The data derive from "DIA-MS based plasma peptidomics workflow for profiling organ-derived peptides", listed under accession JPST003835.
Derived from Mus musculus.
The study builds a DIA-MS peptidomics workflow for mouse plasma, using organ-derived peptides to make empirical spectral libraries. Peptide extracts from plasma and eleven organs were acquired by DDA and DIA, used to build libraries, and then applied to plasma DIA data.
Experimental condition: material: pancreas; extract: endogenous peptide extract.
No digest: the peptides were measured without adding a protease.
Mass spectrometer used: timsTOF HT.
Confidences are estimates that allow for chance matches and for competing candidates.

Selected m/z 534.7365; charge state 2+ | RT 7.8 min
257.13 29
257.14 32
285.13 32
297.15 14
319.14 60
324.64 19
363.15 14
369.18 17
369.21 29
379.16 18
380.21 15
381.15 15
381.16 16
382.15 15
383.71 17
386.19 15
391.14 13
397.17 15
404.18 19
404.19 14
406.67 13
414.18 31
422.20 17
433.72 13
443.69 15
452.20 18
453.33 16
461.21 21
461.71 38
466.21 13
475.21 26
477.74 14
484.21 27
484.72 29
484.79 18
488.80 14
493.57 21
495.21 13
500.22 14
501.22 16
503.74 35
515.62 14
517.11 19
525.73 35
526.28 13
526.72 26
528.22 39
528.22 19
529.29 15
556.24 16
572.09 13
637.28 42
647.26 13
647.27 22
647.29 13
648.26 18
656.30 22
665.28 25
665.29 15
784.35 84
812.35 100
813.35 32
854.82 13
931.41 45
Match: HFENHFHT 99%
Modified residues: none
Theoretical neutral mass: 1067.4573 Da
Explained intensity: 48%
Bonds covered: 7 of 7
Protein match: DnaJ homolog subfamily B member 9 (Dnajb9, Q9QYI6)
Protein's organism: Mus musculus
Measured neutral mass: 1067.458 Da
Peak assignments: 812.35 b(6), 784.35 y(6), 319.14 y(5)-H2O^2+, 931.41 y(7), 637.28 y(5)-H2O, 525.73 prec-H2O^2+, 257.14 a(2), 285.13 b(2), 414.18 b(3), 257.13 y(2), 475.21 b(7)^2+, 665.28 b(5), 647.27 b(5)-H2O, 324.64 b(5)-NH3^2+, 528.22 b(4), 648.26 b(5)-NH3, 422.20 int. HFH, 381.16 int. ENH, 386.19 a(3), 500.22 a(4), 404.19 y(3), 406.67 b(6)^2+, 466.21 y(7)^2+